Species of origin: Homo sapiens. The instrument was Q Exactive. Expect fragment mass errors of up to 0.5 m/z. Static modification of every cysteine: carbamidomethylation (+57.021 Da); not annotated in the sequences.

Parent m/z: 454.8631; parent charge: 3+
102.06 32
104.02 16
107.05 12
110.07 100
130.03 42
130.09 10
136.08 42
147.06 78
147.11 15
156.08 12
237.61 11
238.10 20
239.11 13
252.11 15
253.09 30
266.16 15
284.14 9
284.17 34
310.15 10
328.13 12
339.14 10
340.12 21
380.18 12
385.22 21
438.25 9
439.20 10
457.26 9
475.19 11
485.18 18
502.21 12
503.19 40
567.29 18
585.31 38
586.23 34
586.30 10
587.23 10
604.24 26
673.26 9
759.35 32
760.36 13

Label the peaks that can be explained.
  147.06 y1 +K
  503.19 y3 +LY(ph)
  252.11 y3(2+)
  604.24 y8(2+)
  156.08 b1 +(ac)-I
  237.61 b3(2+) +HT(ph)
  130.09 y1-NH3
  485.18 y3-H2O
  253.09 b4-H3PO4(2+)
  438.25 b7-H3PO4(2+)
  110.07 immonium H

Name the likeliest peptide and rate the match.
1. (ac)-IHT(ph)EEKLY(ph)K, 0.99

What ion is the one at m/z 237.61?
m/z 237.61, ion b3(2+), the first 3 residues (IHT), charge 2+.